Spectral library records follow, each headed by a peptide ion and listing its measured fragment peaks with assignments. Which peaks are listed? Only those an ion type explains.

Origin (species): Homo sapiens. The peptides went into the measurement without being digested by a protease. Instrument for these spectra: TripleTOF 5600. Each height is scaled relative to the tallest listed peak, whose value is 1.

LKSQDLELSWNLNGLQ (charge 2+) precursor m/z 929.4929
130.050 : 0.59 y1-NH3+
147.078 : 1.00 y1+
159.091 : 0.52 imm W
242.185 : 0.44 b2+
243.139 : 0.26 y2-NH3+
260.154 : 0.30 y2+
285.154 : 0.73 LNG internal
331.120 : 0.28 SQD internal
358.163 : 0.28 DLE internal
388.159 : 0.28 SWN internal
399.193 : 0.24 NLNG internal
444.201 : 0.29 SQDL internal
455.259 : 0.34 b8-H2O++
572.299 : 0.23 b5+
658.347 : 0.37 y6+
685.390 : 0.32 b6+
796.408 : 0.28 b7-H2O+
814.424 : 0.38 b7+
844.447 : 0.22 y7+
913.473 : 0.23 y8-H2O+
927.526 : 0.35 b8+
996.518 : 0.25 b9-H2O+
1014.543 : 0.26 b9+
1200.626 : 0.26 b10+
1296.654 : 0.23 b11-H2O+
1314.661 : 0.29 b11+
1427.755 : 0.27 b12+
How sure: very high, 99%

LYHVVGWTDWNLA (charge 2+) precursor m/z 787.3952
110.072 : 0.65 imm H
136.077 : 0.87 imm Y
159.092 : 1.00 imm W
203.135 : 0.17 y2+
396.204 : 0.34 b3-H2O+
400.193 : 0.21 YHV internal
414.209 : 0.98 b3+
513.278 : 0.34 b4+
612.335 : 0.24 b5+
669.391 : 0.25 b6+
855.454 : 0.19 b7+
956.496 : 0.19 b8+
1071.535 : 0.34 b9+
1371.667 : 0.37 b11+
How sure: very high, 99%

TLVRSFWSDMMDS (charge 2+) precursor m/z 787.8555
104.055 : 0.10 imm M
120.083 : 0.17 imm F
187.144 : 0.23 a2+
221.076 : 0.07 y2+
704.414 : 0.11 b6+
862.493 : 0.14 a7+
871.290 : 0.06 y7+
890.485 : 0.14 b7+
949.529 : 0.08 a8+
977.525 : 0.10 b8+
1074.532 : 0.07 b9-H2O+
1092.546 : 1.00 b9+
1223.583 : 0.44 b10+
1326.616 : 0.08 a11+
1354.609 : 0.07 b11+
How sure: very high, 99%

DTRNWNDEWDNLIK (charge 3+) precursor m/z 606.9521
147.110 : 0.15 y1+
159.089 : 0.45 imm W
217.079 : 0.08 b2+
230.076 : 0.24 ND internal
260.198 : 0.15 y2+
343.166 : 0.13 DNL internal
373.187 : 0.09 b3+
373.284 : 0.10 y3+
386.208 : 0.08 y6-NH3++
487.223 : 0.13 b4+
487.318 : 0.10 y4+
529.243 : 0.10 WDNL internal
602.351 : 0.37 y5+
673.305 : 0.18 b5+
770.322 : 0.08 b6-NH3+
780.341 : 0.11 b12++
787.350 : 0.45 b6+
788.425 : 1.00 y6+
885.344 : 0.16 b7-NH3+
899.479 : 0.08 y7-H2O+
902.384 : 0.38 b7+
917.468 : 0.21 y7+
1014.418 : 0.11 b8-NH3+
1031.417 : 0.28 b8+
1032.501 : 0.17 y8+
1146.553 : 0.08 y9+
1315.542 : 0.12 b10-NH3+
1315.572 : 0.14 y10-NH3+
How sure: very high, 99%